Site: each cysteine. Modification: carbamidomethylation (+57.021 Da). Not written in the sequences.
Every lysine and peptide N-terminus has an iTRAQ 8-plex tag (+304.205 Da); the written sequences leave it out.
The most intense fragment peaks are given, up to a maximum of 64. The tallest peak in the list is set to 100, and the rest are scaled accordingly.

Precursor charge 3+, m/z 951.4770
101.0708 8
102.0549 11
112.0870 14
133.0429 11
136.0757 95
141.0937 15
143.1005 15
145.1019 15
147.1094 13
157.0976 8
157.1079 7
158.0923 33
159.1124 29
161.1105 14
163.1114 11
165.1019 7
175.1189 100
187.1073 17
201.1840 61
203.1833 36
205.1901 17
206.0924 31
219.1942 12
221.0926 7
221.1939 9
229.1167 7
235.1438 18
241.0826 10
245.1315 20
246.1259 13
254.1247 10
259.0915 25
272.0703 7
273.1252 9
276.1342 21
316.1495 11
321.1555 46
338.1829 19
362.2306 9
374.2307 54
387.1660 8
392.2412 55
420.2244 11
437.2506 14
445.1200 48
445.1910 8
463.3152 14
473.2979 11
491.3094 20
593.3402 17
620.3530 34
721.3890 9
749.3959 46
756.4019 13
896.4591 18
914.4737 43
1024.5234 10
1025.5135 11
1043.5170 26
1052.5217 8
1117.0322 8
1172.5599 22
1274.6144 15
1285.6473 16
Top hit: SVEEFQCLNRIEEGTYGVVYR
Posterior probability: 0.99
Alternatives: nothing close
Mods: only the fixed ones
Molecular formula: C118[13C]7H194N33[15N]O40S
Calculated monoisotopic mass: 2851.4117 Da
Intensity explained: 60%
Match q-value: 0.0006
Precursor neutral mass: 2851.409 Da
Order taken from the database: C7-R10, G14-T15, G17-V18
Fragment assignments: y1 at 175.1189, y2 at 338.1829, y3 at 437.2506, y5 at 593.3402, y6 at 756.4019, y8 at 914.4737, y9 at 1043.5170, y10 at 1172.5599, y11 at 1285.6473, y17²⁺ at 1052.5217, y18²⁺ at 1117.0322, b1 at 392.2412, b2 at 491.3094, b3 at 620.3530, b4 at 749.3959, b5 at 896.4591, b6 at 1024.5234, y1-H2O at 157.1079, y1-NH3 at 158.0923, y2-NH3 at 321.1555, y3-NH3 at 420.2244, y9-H2O at 1025.5135, b2-H2O at 473.2979, a2 at 463.3152, GV internal at 157.0976, YG internal at 221.0926, VE internal at 229.1167, EE-H2O internal at 241.0826, EE internal at 259.0915, FQ internal at 276.1342, immonium Q at 101.0708, immonium E at 102.0549, immonium R-NH3 at 112.0870, immonium C(cam) at 133.0429, immonium Y at 136.0757

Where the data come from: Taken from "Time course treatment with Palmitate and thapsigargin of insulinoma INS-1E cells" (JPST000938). Species: Rattus rattus. Sample conditions: material: INS-1E insulinoma cells; strain: INS-1E. Proteolysis was carried out with trypsin. Peptides were fragmented with HCD and the spectra were recorded on LTQ Orbitrap Velos.